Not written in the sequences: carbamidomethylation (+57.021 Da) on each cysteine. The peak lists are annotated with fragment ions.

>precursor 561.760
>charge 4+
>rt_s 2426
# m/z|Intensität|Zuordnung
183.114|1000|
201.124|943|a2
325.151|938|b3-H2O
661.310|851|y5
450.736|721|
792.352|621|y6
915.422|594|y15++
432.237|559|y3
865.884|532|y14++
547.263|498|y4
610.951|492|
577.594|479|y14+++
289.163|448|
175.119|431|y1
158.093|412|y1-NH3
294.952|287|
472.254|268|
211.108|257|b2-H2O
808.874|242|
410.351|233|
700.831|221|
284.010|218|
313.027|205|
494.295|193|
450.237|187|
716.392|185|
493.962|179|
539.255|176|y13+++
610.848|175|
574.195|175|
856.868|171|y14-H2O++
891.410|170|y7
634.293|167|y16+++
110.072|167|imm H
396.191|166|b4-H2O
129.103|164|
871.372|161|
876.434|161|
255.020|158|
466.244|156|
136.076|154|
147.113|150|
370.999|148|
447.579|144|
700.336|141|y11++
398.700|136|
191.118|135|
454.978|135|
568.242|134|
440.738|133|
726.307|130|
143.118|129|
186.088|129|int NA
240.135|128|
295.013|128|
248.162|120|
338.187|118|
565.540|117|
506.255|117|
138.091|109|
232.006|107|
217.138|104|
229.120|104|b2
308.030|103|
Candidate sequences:
  EVNAVDSEHEKNVMNDAWR isolated at M+1, 85%
  something else, 15%
Modifications: none; Molecular formula: C93H143N29O34S; Intensity explained: 49%; Species: Homo sapiens; Order not shown by the fragments: E1-V2, S7-E8, H9-N12, A17-W18

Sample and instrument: The analysed material came from Homo sapiens. Enzyme: trypsin. Fragmentation method: HCD.